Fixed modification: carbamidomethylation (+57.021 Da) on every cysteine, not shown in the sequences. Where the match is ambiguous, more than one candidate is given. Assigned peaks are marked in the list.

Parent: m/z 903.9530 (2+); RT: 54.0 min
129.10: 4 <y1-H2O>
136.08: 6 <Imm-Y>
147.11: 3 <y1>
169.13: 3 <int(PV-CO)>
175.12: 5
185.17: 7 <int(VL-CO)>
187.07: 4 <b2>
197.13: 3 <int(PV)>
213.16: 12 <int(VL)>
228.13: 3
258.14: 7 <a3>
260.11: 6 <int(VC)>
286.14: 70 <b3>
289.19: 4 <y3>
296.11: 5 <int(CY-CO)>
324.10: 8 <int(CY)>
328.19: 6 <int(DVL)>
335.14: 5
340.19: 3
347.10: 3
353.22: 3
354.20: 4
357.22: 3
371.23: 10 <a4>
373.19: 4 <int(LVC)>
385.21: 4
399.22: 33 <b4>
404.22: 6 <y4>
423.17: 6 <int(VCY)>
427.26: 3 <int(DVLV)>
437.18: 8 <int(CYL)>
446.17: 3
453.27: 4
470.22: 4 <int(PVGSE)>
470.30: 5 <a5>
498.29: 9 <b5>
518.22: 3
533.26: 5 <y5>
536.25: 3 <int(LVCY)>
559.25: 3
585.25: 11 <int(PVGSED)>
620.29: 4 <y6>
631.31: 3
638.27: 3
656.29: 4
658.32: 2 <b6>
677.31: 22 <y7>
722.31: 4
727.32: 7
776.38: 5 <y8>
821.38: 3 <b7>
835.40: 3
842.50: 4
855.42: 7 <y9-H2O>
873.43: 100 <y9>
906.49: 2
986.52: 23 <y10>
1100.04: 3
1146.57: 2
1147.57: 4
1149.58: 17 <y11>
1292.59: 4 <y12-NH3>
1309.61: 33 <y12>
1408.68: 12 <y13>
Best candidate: ADVLVCYLPVGSEDAAK
Probability: 99%
Not ruled out: none
Modified residues: only the fixed ones
Calculated monoisotopic mass: 1805.8870 Da
Matched intensity: 85%
Cleavages seen: 14 of 16
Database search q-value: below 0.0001
Protein match: 1L-myo-inositol-1-phosphate synthase (FRAAL6860, Q0RAQ7)
Organism: Frankia alni
Order not fixed by the main ion series: A1-D2

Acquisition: organism=Frankia alni ACN14a. Experimental condition: strain: ACN14a. The sample was digested using trypsin. Spectra were acquired on Q Exactive.